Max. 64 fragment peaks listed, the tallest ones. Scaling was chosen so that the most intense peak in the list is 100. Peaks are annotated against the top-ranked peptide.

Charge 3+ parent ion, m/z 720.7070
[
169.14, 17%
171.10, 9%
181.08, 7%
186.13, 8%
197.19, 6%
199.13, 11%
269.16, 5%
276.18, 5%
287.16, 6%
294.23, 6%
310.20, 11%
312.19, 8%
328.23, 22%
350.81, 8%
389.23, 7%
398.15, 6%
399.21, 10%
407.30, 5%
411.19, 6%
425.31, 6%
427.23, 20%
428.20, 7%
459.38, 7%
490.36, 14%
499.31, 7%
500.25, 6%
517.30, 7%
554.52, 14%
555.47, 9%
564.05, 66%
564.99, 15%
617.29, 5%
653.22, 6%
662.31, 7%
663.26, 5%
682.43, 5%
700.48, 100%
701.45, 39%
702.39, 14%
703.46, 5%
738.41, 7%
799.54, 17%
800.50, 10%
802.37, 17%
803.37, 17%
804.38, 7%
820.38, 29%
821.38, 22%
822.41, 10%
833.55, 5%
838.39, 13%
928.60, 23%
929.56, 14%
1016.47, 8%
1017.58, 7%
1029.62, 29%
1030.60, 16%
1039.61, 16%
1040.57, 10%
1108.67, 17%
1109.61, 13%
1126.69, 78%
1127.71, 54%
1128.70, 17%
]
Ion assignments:
- y2 +EK, 276.18
- y3 +I, 389.23
- y4 +T, 490.36
- y6 +PL, 700.48
- y6(2+), 350.81
- y7 +V, 799.54
- y8 +E, 928.60
- y9 +T, 1029.62
- y10 +P, 1126.69
- y10(2+), 564.05
- b2 +AN, 186.13
- b3 +T, 287.16
- b5 +ET, 517.30
- b8 +YGT, 838.39
- y6-H2O, 682.43
- y10-H2O, 1108.67
- b2-NH3, 169.14
- b3-H2O, 269.16
- b4-H2O, 398.15
- b4-NH3, 399.21
- b5-H2O, 499.31
- b6-H2O, 662.31
- b8-H2O, 820.38
- b10-H2O, 1016.47
- y6+i, 701.45
- y7+i, 800.50
- y8+i, 929.56
- y9+i, 1030.60
- y10-H2O+i, 1109.61
- y10+i, 1127.71
Peptide candidates:
#1 ANTETYGTPVPTEVPLTIEK (99%)
Formula: C96H154N22O34; Theoretical neutral mass: 2159.0998 Da; Mass error: -0.3 ppm; Explained intensity: 65%; Bonds covered: 12 of 19; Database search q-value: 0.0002; Order taken from the database: A1-N2, E4-T5, Y6-T8, P9-V10, P15-L16, E19-K20

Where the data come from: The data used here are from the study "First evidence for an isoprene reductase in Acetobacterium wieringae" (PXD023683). Experimental condition: organism: enrichment culture (Acetobacterium wieringae and Comamonas sp.); material: cells; medium: H2/bicarbonate minimal medium; treatment: no isoprene; time: 10 days. Protease: trypsin. Instrument = Orbitrap Fusion Lumos; fragmentation = HCD. Expect fragment mass errors of up to 0.5 m/z.